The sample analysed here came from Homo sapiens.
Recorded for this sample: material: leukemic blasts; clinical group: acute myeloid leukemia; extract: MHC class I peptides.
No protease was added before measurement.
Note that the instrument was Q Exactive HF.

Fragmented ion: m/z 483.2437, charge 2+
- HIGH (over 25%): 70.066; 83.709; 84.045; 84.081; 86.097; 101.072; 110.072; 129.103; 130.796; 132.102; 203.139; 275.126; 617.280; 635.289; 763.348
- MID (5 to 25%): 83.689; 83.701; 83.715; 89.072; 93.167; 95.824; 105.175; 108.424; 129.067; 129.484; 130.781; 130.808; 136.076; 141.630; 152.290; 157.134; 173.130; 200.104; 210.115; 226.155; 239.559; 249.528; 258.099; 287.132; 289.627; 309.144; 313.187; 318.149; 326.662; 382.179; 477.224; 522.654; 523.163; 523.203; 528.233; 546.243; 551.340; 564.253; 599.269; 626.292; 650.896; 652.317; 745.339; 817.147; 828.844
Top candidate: HHTTSAQAL (firm, 99%)
Modifications: none
Calculated monoisotopic mass: 964.4726 Da
Precursor error: +0.2 ppm
Matched intensity: 57%
Protein match: Inactive histone-lysine N-methyltransferase 2E (KMT2E, Q8IZD2)
Taxon: Homo sapiens
Measured neutral mass: 964.473 Da
Peak identities:
y1: 132.102
y2: 203.139
b2: 275.126
b4: 477.224
b5: 564.253
b6: 635.289
b6^2: 318.149
b7: 763.348
b7^2: 382.179
y3-H2O: 313.187
b5-H2O: 546.243
b6-H2O: 617.280
b6-H2O^2: 309.144
b7-H2O: 745.339
int. AQ: 200.104
imm. Q-NH3: 84.045
imm. L/I: 86.097
imm. Q: 101.072
imm. H: 110.072